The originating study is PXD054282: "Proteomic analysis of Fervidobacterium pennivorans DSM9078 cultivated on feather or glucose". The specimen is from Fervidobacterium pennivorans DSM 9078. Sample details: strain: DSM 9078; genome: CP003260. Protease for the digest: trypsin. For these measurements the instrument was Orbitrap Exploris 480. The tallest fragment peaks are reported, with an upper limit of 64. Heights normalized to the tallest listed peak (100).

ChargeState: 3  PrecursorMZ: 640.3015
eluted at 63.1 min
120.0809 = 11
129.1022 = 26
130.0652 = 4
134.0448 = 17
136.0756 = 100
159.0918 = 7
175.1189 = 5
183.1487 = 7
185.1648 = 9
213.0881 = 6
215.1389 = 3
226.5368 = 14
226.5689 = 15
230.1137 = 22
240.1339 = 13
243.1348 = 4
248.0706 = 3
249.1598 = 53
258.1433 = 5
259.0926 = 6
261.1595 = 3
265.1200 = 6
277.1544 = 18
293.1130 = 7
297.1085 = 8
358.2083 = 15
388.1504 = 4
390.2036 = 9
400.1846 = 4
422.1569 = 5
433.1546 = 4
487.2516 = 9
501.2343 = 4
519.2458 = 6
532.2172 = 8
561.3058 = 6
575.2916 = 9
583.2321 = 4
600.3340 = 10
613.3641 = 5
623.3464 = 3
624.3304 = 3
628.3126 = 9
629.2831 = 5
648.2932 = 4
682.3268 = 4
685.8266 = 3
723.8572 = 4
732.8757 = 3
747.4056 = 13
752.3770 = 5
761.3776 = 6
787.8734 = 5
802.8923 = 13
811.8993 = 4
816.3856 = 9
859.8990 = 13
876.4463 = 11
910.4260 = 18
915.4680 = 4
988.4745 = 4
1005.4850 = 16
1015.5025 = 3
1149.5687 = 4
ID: TGPDGIARFPHIDSGTYD (0.75); alternatively another sequence or form (0.25)
Measured neutral mass: 1917.883 Da
Fragment ions:
120.0809 = 11 <F immonium>
129.1022 = 26 <?>
130.0652 = 4 <?>
134.0448 = 17 <y1>
136.0756 = 100 <Y immonium>
159.0918 = 7 <?>
175.1189 = 5 <?>
183.1487 = 7 <?>
185.1648 = 9 <?>
213.0881 = 6 <?>
215.1389 = 3 <?>
226.5368 = 14 <?>
226.5689 = 15 <?>
230.1137 = 22 <?>
240.1339 = 13 <?>
243.1348 = 4 <?>
248.0706 = 3 <?>
249.1598 = 53 <?>
258.1433 = 5 <?>
259.0926 = 6 <?>
261.1595 = 3 <?>
265.1200 = 6 <?>
277.1544 = 18 <?>
293.1130 = 7 <?>
297.1085 = 8 <y2>
358.2083 = 15 <?>
388.1504 = 4 <?>
390.2036 = 9 <?>
400.1846 = 4 <?>
422.1569 = 5 <?>
433.1546 = 4 <?>
487.2516 = 9 <?>
501.2343 = 4 <?>
519.2458 = 6 <?>
532.2172 = 8 <?>
561.3058 = 6 <?>
575.2916 = 9 <b11²⁺>
583.2321 = 4 <?>
600.3340 = 10 <?>
613.3641 = 5 <?>
623.3464 = 3 <?>
624.3304 = 3 <?>
628.3126 = 9 <?>
629.2831 = 5 <?>
648.2932 = 4 <?>
682.3268 = 4 <?>
685.8266 = 3 <?>
723.8572 = 4 <b14-H2O²⁺>
732.8757 = 3 <?>
747.4056 = 13 <?>
752.3770 = 5 <b15-H2O²⁺>
761.3776 = 6 <b15²⁺>
787.8734 = 5 <?>
802.8923 = 13 <b16-H2O²⁺>
811.8993 = 4 <b16²⁺>
816.3856 = 9 <?>
859.8990 = 13 <?>
876.4463 = 11 <?>
910.4260 = 18 <?>
915.4680 = 4 <b9>
988.4745 = 4 <?>
1005.4850 = 16 <?>
1015.5025 = 3 <?>
1149.5687 = 4 <b11>